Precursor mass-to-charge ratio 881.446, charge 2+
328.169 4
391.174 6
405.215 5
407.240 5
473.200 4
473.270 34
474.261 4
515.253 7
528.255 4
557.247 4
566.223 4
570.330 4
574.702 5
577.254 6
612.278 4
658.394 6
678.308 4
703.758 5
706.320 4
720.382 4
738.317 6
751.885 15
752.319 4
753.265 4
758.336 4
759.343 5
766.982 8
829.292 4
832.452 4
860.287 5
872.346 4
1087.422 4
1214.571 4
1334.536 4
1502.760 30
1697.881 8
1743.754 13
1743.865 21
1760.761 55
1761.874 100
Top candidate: TGTPM(+15.99)WSQTVAIPASAK [possible, 60%]
Peaks accounted for:
y5+: 473.270
y14++: 751.885
y14+: 1502.760
prec+: 1761.874

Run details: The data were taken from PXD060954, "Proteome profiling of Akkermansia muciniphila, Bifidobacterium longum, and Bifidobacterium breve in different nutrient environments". The sample derives from Akkermansia muciniphila ATCC BAA-835. The sample: strain: ATCC BAA-835; treatment: monoculture; medium: BHI base medium; material: cell pellet; time: 24 h. Proteolytic enzyme: trypsin. Mass spectrometer: timsTOF Pro.